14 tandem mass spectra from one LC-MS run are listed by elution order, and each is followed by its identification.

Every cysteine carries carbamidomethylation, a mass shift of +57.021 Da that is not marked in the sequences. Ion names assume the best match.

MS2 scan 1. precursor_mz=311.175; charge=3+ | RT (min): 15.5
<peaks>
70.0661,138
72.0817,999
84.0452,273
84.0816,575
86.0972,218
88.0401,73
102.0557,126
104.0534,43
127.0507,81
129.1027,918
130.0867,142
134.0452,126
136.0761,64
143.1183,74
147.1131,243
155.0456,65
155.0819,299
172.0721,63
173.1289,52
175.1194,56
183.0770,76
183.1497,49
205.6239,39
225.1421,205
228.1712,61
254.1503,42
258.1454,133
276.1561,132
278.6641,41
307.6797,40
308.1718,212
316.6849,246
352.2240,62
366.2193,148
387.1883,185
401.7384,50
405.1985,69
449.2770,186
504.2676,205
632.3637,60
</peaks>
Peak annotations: 72.08 immonium V, 84.05 immonium E-18, 84.08 immonium K-17, 102.06 a1, 129.10 y1-18, 130.09 y1-17, 147.11 y1, 183.08 b2-18, 205.62 b4-18^2, 228.17 internal VK, 258.15 y2-18, 276.16 y2, 307.68 y5-18^2, 308.17 y5-17^2, 316.68 y5^2, 366.22 y6^2, 387.19 y3-18, 401.74 y7^2, 405.20 y3, 504.27 y4, 632.36 y5
What it could be: {"EAVKVEEK": 0.99}

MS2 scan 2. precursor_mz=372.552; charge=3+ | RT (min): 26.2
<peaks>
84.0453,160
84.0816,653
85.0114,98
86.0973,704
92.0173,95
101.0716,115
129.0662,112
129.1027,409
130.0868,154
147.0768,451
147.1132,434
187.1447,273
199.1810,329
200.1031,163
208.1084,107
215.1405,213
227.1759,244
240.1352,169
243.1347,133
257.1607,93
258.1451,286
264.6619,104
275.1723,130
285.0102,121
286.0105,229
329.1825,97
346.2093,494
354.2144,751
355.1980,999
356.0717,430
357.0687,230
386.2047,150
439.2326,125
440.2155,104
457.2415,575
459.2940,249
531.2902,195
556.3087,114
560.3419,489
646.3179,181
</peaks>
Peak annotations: 84.05 immonium E-18, 84.08 immonium K-17, 86.10 immonium L/I, 101.07 immonium Q, 129.10 y1-18, 130.09 y1-17, 147.11 y1, 240.14 b2-18, 257.16 y2-18, 258.15 b2, 275.17 y2, 329.18 b6^2, 346.21 y3, 386.20 b3, 439.23 b4-18, 440.22 b4-17, 457.24 b4, 459.29 y4, 556.31 b5, 560.34 y5
What it could be: {"KEQAVTLAQK": 0.99}

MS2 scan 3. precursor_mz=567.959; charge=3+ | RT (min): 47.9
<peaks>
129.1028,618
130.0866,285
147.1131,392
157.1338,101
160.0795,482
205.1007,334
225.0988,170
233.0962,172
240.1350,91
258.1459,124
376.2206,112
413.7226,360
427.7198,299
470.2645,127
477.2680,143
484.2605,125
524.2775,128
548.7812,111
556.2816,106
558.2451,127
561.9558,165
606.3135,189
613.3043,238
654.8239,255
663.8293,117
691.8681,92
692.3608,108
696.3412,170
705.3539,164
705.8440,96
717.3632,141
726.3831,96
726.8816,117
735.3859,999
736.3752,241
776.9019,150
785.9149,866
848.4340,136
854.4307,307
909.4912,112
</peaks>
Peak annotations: 129.10 y1-18, 130.09 y1-17, 147.11 y1, 205.10 a2, 233.10 b2, 258.15 y2-17, 376.22 y3, 427.72 b7^2, 477.27 y4, 484.26 b8^2, 524.28 y13^3, 548.78 b9^2, 561.96 parent-18^3, 606.31 y5, 613.30 b10^2, 654.82 b11-18^2, 663.83 b11^2, 691.87 y11^2, 705.35 b12-18^2, 705.84 b12-17^2, 717.36 b6, 726.38 y12-18^2, 726.88 y12-17^2, 735.39 y12^2, 776.90 y13-18^2, 785.91 y13^2, 848.43 y7, 854.43 b7
What it could be: {"MTSIRQHLEETTQK": 0.99}

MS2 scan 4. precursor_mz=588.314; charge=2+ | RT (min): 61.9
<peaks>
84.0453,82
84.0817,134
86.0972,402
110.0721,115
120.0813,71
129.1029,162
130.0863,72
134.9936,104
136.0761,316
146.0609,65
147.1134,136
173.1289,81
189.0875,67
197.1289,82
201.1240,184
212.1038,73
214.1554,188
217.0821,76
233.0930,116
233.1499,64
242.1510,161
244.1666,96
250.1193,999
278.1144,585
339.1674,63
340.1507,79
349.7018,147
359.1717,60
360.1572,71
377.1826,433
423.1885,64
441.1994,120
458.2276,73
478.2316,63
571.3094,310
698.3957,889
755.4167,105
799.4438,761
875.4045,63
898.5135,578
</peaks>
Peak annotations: 136.08 immonium Y, 173.13 internal VT-28, 197.13 internal PV, 201.12 internal VT, 250.12 a2, 278.11 b2, 349.70 y6^2, 359.17 b3-18, 360.16 b3-17, 377.18 b3, 478.23 b4, 698.40 y6, 799.44 y7, 898.51 y8
What it could be: {"NYVTPVNRNV": 0.90}

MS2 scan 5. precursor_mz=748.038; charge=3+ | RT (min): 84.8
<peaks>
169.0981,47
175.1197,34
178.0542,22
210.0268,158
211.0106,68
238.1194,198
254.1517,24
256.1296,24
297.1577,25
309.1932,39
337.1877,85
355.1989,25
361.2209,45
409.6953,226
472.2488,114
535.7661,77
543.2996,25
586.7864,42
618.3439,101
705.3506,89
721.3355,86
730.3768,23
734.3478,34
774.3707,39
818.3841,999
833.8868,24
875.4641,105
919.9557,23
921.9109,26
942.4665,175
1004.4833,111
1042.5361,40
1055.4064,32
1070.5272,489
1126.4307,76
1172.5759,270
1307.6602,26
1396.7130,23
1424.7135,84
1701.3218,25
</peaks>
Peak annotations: 169.10 internal PA, 175.12 y1, 238.12 internal PAS-18, 254.15 internal VPG, 256.13 internal PAS, 297.16 internal PAQ, 355.20 internal PASV, 361.22 y3, 409.70 y8^2, 535.77 b10^2, 586.79 y12^2, 721.34 y7, 774.37 b7, 818.38 y8, 942.47 b9, 1004.48 y10, 1042.54 a10, 1070.53 b10, 1172.58 y12, 1396.71 a14, 1424.71 b14
What it could be: {"DSTTVRNPAQPASVPGGMDVSR": 0.90}

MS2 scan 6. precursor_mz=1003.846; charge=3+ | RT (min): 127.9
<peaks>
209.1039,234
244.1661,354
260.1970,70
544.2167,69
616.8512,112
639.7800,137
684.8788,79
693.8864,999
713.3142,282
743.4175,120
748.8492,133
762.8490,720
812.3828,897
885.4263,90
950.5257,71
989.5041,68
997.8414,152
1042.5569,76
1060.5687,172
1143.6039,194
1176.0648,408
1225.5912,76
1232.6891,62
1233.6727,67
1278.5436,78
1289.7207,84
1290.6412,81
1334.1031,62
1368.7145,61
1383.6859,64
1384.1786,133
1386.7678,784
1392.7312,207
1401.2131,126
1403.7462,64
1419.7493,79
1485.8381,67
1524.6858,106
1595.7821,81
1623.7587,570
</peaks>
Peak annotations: 209.10 b2, 244.17 y2, 544.22 b5, 616.85 y11^2, 639.78 b11^2, 684.88 y13-18^2, 693.89 y13^2, 713.31 b12^2, 743.42 y14^2, 762.85 b13^2, 812.38 b14^2, 950.53 y8, 997.84 parent-18^3, 1232.69 y11, 1278.54 b11, 1289.72 y12, 1383.69 b25^2, 1384.18 b25^2 isotope, 1386.77 y13, 1401.21 y25^2, 1485.84 y14, 1524.69 b13, 1623.76 b14
What it could be: {"HAYGDQYRATDFVVPGPGKVEITYTPK": 0.90}

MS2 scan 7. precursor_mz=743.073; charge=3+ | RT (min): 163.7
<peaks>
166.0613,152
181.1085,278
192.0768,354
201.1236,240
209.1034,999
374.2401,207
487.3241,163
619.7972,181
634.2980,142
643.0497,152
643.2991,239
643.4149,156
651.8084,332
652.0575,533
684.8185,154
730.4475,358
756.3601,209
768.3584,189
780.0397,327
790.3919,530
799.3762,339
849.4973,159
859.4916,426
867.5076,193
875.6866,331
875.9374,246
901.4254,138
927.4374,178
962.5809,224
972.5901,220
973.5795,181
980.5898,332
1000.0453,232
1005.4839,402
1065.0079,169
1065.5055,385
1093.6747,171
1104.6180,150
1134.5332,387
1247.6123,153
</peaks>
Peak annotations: 201.12 a2, 790.39 y7, 849.50 b8-18, 867.51 b8, 901.43 y8-17, 962.58 b9-18, 980.59 b9, 1000.05 y18^2, 1005.48 y9, 1093.67 b10, 1134.53 y10, 1247.61 y11
What it could be: {"EVAGLRQLLLESQSQLDEAK": 0.90}

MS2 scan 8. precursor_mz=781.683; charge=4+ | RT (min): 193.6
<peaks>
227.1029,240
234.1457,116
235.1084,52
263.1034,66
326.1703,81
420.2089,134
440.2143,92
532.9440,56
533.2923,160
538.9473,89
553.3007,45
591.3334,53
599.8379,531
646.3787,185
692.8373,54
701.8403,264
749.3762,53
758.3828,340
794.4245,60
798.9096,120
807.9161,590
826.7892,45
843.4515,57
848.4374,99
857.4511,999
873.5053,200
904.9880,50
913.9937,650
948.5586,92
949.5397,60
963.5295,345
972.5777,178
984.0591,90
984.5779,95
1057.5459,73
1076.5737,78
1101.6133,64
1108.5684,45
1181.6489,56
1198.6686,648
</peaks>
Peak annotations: 227.10 internal PE, 234.15 y2, 326.17 internal VPE, 420.21 y4, 440.21 internal PEVN, 533.29 y5, 538.95 b14^3, 553.30 internal PEVNL, 599.84 y11^2, 646.38 y6, 692.84 b12-18^2, 701.84 b12^2, 749.38 b13-18^2, 758.38 b13^2, 798.91 b14-18^2, 807.92 b14^2, 826.79 b22^3, 857.45 b15^2, 873.51 y8, 904.99 b16-18^2, 913.99 b16^2, 963.53 b17^2, 972.58 y9, 1076.57 b19^2, 1101.61 y10, 1181.65 y11-17, 1198.67 y11
What it could be: {"EIVEHLSERGHDIVVLVPEVNLLLGESK": 0.90}

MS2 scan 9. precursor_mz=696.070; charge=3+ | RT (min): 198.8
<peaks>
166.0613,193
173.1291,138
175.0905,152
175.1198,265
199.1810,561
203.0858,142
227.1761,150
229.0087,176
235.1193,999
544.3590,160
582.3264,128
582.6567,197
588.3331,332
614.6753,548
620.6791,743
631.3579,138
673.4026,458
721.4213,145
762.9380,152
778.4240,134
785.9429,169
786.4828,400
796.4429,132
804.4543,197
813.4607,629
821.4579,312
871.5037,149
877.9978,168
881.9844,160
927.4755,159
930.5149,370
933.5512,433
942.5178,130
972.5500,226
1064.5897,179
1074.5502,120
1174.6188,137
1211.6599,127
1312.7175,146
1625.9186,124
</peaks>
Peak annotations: 199.18 a2, 227.18 b2, 235.12 internal PH, 544.36 y4, 588.33 y14^3, 620.68 y15^3, 673.40 y5, 762.94 y12^2, 786.48 y6, 804.45 y13-18^2, 813.46 y13^2, 881.98 y14^2, 930.51 y15^2, 933.55 y7, 1064.59 y8, 1211.66 y9, 1312.72 y10, 1625.92 y13
What it could be: {"LIPHTVLTFMFLEQLRK": 0.99}

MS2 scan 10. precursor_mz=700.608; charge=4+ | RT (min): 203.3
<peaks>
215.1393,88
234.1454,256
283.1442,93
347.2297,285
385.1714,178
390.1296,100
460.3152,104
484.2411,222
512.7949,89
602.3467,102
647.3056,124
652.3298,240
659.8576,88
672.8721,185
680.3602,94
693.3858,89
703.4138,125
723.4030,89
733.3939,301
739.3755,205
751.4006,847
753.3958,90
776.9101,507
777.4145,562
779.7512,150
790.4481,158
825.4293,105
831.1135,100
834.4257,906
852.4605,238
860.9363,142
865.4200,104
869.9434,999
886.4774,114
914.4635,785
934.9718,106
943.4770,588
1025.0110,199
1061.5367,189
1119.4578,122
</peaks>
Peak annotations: 234.15 y2, 347.23 y3, 385.17 internal PTGE, 460.32 y4, 484.24 internal PTGEV, 602.35 y11^2, 647.31 internal PTGEVY, 652.33 b7, 659.86 y12^2, 703.41 y6, 723.40 a8, 733.39 y13^2, 751.40 b8, 776.91 y14^2, 777.41 y14^2 isotope, 790.45 y7, 834.43 y15^2, 860.94 y16-18^2, 869.94 y16^2, 914.46 b9, 934.97 y17-17^2, 943.48 y17^2, 1025.01 y18^2, 1061.54 b10
What it could be: {"APVPTGEVYFADSFDRGSLSGWILSK": 0.99}

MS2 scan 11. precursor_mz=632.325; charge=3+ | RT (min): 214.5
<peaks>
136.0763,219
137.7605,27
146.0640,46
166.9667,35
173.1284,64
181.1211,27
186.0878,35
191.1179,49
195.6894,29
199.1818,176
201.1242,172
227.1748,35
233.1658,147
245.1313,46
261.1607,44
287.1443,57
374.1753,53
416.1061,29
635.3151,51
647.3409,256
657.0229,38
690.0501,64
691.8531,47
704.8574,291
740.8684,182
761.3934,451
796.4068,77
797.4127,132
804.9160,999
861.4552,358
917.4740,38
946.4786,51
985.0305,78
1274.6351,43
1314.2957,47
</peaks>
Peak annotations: 146.06 a1, 173.13 internal LS-28, 201.12 internal LS, 261.16 y2, 287.14 b2, 374.18 b3, 647.34 y10^2, 704.86 y11^2, 761.39 y12^2, 796.41 y13-17^2, 804.92 y13^2, 861.46 y14^2
What it could be: {"(+42.01)-MLSLDFLDDVRRMNK": 0.90}

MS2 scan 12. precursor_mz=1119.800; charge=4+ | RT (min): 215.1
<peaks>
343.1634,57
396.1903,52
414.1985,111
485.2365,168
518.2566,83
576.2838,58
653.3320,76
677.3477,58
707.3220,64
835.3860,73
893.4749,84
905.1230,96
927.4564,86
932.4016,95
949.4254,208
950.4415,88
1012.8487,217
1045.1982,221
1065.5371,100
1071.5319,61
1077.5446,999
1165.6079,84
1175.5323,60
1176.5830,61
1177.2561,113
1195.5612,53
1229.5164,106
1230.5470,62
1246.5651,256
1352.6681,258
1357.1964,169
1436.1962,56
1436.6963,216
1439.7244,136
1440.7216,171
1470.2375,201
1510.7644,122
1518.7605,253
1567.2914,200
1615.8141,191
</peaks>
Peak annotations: 576.28 b4, 707.32 b5, 835.39 b6, 893.47 y7, 905.12 y23^3, 932.40 b7-17, 949.43 b7, 1012.85 y26^3, 1045.20 y27^3, 1065.54 y9, 1077.54 y28^3, 1175.53 b9, 1176.58 y31^3, 1229.52 b10-17, 1246.57 b10, 1357.20 y23^2, 1470.24 y25^2, 1518.76 y26^2, 1567.29 y27^2, 1615.81 y28^2
What it could be: {"FIEWMQNPEAPPPPEPTWEEQQTSVLHLVGDNFRDTLK": 0.90}

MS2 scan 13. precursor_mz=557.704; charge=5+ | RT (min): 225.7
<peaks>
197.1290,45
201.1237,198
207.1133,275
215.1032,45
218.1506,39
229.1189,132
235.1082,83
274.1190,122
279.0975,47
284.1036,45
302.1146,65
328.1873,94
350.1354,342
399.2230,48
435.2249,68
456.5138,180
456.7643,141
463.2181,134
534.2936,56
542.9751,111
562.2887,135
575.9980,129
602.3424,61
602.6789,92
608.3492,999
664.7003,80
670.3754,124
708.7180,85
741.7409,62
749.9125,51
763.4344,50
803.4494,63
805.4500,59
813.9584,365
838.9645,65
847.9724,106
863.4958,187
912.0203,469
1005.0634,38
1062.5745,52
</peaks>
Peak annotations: 197.13 internal PV, 201.12 y2-17, 207.11 a2, 215.10 internal VD, 218.15 y2, 229.12 internal DL, 235.11 b2, 274.12 internal DW-28, 279.10 internal YD, 302.11 internal DW, 328.19 internal DLV, 350.14 b3, 435.22 a4, 463.22 b4, 534.29 a5, 542.98 y13^3, 562.29 b5, 576.00 y14^3, 608.35 y15^3, 670.38 y16^3, 708.72 y17^3, 741.74 y18^3, 763.43 y12^2, 805.45 b14-18^2, 813.96 y13^2, 863.50 y14^2, 912.02 y15^2, 1005.06 y16^2, 1062.57 y17^2
What it could be: {"AYDLVVDWPVTLVREFIERQHAK": 0.99}

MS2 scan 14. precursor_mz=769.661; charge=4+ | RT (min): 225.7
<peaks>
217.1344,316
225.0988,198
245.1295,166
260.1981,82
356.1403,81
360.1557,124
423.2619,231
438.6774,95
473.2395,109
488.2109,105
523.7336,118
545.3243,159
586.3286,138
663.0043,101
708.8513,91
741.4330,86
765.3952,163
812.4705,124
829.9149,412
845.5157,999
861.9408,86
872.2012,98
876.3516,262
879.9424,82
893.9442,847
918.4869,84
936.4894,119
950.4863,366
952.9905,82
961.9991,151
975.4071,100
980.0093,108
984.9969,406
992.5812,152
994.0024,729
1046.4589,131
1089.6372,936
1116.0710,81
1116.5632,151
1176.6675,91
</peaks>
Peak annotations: 217.13 internal PF-28, 245.13 internal PF, 260.20 y2, 360.16 internal PFD, 423.26 y7^2, 438.68 b7^2, 473.24 internal PFDL, 488.21 b8^2, 523.73 b9^2, 545.32 y9^2, 586.33 internal PFDLL, 663.00 b17^3, 708.85 b12^2, 765.40 b13^2, 829.91 b14^2, 845.52 y7, 876.35 b7, 893.94 b15^2, 950.49 b16^2, 985.00 b17-18^2, 992.58 y8, 994.00 b17^2, 1046.46 b9, 1089.64 y9, 1116.07 b19^2, 1116.56 b19^2 isotope, 1176.67 y10
What it could be: {"ARNM(+15.99)EEEVAITRIEQLSPFPFDLLLK": 0.90}

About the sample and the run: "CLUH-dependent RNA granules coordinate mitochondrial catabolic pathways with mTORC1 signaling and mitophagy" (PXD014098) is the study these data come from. Sample: Mus musculus. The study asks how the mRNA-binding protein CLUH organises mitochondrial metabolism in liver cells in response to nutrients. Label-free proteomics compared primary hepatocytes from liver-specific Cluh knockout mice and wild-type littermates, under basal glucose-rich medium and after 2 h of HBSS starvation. Sample details: material: primary hepatocytes; genotype: liver-specific Cluh knockout. enzyme=trypsin. These are HCD spectra acquired on Q Exactive.